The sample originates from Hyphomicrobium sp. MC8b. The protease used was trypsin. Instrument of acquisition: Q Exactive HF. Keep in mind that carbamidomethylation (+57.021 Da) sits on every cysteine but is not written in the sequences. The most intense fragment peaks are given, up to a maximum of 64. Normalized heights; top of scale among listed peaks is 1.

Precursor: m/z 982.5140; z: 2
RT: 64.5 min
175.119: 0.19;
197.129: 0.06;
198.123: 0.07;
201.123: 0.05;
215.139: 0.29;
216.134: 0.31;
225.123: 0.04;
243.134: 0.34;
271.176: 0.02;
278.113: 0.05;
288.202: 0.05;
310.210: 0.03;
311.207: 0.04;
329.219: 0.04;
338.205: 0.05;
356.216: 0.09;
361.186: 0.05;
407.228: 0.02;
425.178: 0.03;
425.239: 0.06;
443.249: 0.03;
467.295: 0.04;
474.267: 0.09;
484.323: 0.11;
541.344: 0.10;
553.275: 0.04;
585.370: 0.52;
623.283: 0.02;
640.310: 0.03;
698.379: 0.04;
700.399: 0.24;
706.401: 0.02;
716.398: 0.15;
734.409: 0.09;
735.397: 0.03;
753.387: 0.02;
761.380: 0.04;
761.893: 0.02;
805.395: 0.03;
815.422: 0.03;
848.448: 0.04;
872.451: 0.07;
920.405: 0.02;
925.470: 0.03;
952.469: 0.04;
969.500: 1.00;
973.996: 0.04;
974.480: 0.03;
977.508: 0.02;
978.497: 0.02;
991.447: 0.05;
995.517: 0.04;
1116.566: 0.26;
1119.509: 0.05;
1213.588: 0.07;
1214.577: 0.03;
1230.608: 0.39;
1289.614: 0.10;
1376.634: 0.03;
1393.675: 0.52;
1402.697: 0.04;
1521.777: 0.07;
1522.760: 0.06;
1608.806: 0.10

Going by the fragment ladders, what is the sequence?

The precursor sits at m/z 982.5140 with charge 2+, so the neutral mass is 1963.013 Da.

y series, C-terminal end first, starting from the mass of water plus a proton (19.018):
y1 175.119: +156.101 = R
y2 288.202: +113.083 = L/I
y4 484.323: +196.121 = a gap consistent with P + V
y5 585.370: +101.047 = T
y6 700.399: +115.029 = D
y7 815.422: +115.023 = D
y8 872.451: +57.029 = G
y9 969.500: +97.049 = P
y10 1116.566: +147.066 = F
y11 1230.608: +114.042 = N
y12 1393.675: +163.067 = Y
y13 1521.777: +128.102 = K
y14 1608.806: +87.029 = S
Spacing between the final y ion and MH+: 355.21 = a gap, left open

From the N-terminus, the b series, with one proton (1.007) as its origin:
b2 243.134: +242.127 = a gap consistent with E + L/I, or K + N
b3 356.216: +113.082 = L/I
b4 443.249: +87.033 = S
b6 734.409: +291.160 = a gap consistent with K + Y
b7 848.448: +114.039 = N
b8 995.517: +147.069 = F

These steps get as far as {242.127}LSKYNFPGDDT{196.121}LR, leaving the gaps open. Leu and Ile weigh the same, so both are written L.

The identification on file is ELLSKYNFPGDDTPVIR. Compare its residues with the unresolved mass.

Gap 242.127 -> EL (242.127)
Gap 196.121 -> PV (196.121)
Whole peptide: calculated 1963.005 Da, measured 1963.013.

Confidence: almost certain
Interpreted peaks: 175.119 [y1], 197.129 [int. PV], 198.123 [int. SK-H2O], 201.123 [int. LS], 215.139 [a2], 216.134 [int. SK], 225.123 [b2-H2O], 243.134 [b2], 271.176 [y2-NH3], 278.113 [int. YN], 288.202 [y2], 310.210 [int. PVI], 311.207 [int. LSK-H2O], 329.219 [int. LSK], 338.205 [b3-H2O], 356.216 [b3], 425.178 [int. YNF], 425.239 [b4-H2O], 443.249 [b4], 467.295 [y4-NH3], 484.323 [y4], 553.275 [int. KYNF], 585.370 [y5], 700.399 [y6], 716.398 [b6-H2O], 734.409 [b6], 761.380 [y13²⁺], 815.422 [y7], 848.448 [b7], 872.451 [y8], 952.469 [y9-NH3], 969.500 [y9], 973.996 [parent-NH3²⁺], 977.508 [b8-H2O], 978.497 [b8-NH3], 995.517 [b8], 1116.566 [y10], 1213.588 [y11-NH3], 1230.608 [y11], 1376.634 [y12-NH3], 1393.675 [y12], 1521.777 [y13], 1608.806 [y14]